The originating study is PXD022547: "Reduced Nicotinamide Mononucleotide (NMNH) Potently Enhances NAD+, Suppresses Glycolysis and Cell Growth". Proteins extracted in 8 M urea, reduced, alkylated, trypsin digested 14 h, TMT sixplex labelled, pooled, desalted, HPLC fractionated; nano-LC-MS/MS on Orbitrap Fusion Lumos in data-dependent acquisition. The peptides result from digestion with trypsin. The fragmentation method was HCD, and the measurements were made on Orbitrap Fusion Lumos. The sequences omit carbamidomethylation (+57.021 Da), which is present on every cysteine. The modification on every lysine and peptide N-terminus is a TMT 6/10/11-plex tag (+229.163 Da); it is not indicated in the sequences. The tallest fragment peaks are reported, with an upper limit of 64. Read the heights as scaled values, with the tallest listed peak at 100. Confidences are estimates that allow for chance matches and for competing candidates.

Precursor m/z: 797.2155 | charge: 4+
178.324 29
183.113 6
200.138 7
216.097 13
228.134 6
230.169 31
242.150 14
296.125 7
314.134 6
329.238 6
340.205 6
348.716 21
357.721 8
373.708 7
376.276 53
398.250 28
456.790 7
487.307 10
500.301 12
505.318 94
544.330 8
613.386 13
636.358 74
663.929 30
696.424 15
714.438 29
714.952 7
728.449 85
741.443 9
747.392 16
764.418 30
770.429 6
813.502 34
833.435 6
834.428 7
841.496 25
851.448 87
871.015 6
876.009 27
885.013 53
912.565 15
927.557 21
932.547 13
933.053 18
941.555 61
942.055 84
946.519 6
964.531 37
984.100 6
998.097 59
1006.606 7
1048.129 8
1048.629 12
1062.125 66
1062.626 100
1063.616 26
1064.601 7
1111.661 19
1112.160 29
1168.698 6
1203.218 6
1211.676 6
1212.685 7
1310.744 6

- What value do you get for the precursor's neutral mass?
  In daltons, 3184.833, from (m/z − 1.00728) × 4.

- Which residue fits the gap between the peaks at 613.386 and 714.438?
  They sit 101.052 apart, and that matches threonine (T) (residue mass 101.048).

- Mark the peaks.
  376.276: y_1 +K | 505.318: y_2 +E | 636.358: y_3 +M | 764.418: y_4 +Q | 851.448: y_5 +S | 964.531: y_6 +L | 329.238: b_1 +V | 500.301: b_3 +GN | 613.386: b_4 +L | 714.438: b_5 +T | 813.502: b_6 +V | 912.565: b_7 +V | 663.929: b_9^2 +GK | 728.449: b_10^2 +E | 841.496: b_12^2 +PE | 885.013: b_13^2 +S | 941.555: b_14^2 +I | 998.097: b_15^2 +L | 1062.125: b_16^2 +Q | 1111.661: b_17^2 +V | 487.307: y_2-18 | 747.392: y_4-17 | 373.708: y_4-18^2 | 833.435: y_5-18 | 834.428: y_5-17 | 946.519: y_6-18 | 696.424: b_5-18 | 876.009: b_13-18^2 | 932.547: b_14-18^2 | 200.138: internal NL-28 | 216.097: internal SQ | 228.134: internal NL | 242.150: internal LQ | 296.125: internal PES-18 | 314.134: internal PES | 544.330: internal GKE | 230.169: tag ion | 933.053: b_14-18^2 M+1 | 942.055: b_14^2 M+1 | 1062.626: b_16^2 M+1 | 1112.160: b_17^2 M+1

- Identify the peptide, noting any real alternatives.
    VGNLTVVGKEPESILQVLSQMEK (prob. 99%)